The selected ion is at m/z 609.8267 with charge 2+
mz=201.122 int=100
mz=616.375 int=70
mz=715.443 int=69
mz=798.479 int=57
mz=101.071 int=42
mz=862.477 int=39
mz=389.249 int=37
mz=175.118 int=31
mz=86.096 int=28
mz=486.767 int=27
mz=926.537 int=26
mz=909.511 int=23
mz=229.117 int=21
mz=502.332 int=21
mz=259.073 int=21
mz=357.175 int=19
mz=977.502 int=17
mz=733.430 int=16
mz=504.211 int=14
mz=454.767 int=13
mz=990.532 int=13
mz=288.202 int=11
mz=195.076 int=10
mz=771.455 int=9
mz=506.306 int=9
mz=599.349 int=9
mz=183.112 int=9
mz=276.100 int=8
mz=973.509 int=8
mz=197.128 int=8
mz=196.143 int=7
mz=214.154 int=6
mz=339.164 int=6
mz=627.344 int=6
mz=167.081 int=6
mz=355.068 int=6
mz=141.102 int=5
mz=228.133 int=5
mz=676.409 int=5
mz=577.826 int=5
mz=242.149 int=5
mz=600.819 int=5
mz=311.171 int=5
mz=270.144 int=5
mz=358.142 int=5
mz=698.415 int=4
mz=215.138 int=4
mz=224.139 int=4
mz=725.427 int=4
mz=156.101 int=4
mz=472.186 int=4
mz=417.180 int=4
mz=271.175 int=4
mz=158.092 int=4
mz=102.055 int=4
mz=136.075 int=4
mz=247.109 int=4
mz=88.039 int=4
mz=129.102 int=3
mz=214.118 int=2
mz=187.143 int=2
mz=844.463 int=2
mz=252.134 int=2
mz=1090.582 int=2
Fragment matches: 175.118 is y1, 506.306 is y4, 676.409 is y6, 733.430 is y7, 862.477 is y8, 977.502 is y9, 1090.582 is y10, 242.149 is b2, 357.175 is b3, 158.092 is y1-NH3, 844.463 is y8-H2O, 224.139 is b2-H2O, 339.164 is b3-H2O, 101.071 is a1, 214.154 is a2, 600.819 is p-H2O^2, 228.133 is GGI internal, 86.096 is L/I immonium, 88.039 is D immonium, 102.055 is E immonium
Possible sequences:
1. QLDEGGIFIAR - 95%
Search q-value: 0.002
Likely also present: DLQM(+15.99)VNITLR, charge 2, m/z 609.83; its peaks: 229.117 is b2, 288.202 is y2, 389.249 is y3, 502.332 is y4, 504.211 is b4, 616.375 is y5, 715.443 is y6, 990.532 is y8

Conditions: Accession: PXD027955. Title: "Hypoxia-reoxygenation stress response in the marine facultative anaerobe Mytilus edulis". Organism(s): Mytilus edulis. Recorded for this sample: material: digestive gland mitochondria; extract: phosphoprotein enrichment; treatment: hypoxia-reoxygenation (10 min anoxia, 15 min reoxygenation). The protease used was trypsin. For these measurements the instrument was Q Exactive.